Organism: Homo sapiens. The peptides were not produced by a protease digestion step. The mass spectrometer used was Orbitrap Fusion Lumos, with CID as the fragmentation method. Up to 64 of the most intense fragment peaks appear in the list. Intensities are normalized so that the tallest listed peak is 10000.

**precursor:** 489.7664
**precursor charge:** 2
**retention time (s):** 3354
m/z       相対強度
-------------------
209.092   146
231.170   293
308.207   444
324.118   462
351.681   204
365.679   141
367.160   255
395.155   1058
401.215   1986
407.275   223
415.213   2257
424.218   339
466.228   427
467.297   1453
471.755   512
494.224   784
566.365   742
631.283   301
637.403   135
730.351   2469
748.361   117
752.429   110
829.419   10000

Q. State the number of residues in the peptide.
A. 9 residues.

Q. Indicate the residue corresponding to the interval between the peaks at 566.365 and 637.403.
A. Between the peaks lies a gap of 71.038, matching alanine (A), for which the residue mass is 71.037.

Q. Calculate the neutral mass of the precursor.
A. Neutral mass = 2 × (m/z − 1.00728) = 977.518 Da.

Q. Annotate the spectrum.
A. 231.170 -> y2 +VL | 467.297 -> y4 +HV | 566.365 -> y5 +V | 637.403 -> y6 +A | 752.429 -> y7 +D | 748.361 -> b7 | 424.218 -> b8(2+) +V | 209.092 -> b2-18 | 324.118 -> b3-18 | 395.155 -> b4-18 | 494.224 -> b5-18 | 631.283 -> b6-18 | 730.351 -> b7-18 | 365.679 -> b7-18(2+) | 829.419 -> b8-18 | 415.213 -> b8-18(2+)

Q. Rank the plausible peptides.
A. EPDAVHVVL, 0.99

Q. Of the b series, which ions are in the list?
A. b7 and b8.

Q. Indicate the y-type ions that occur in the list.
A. y2, y4, y5, y6 and y7.

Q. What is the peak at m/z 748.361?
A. The annotation at m/z 748.361 is b7, which stands for the first 7 residues (EPDAVHV), charge 1+.

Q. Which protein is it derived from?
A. Glutamine amidotransferase-like class 1 domain-containing protein 1 (GATD1, Q8NB37), residues 184 to 192.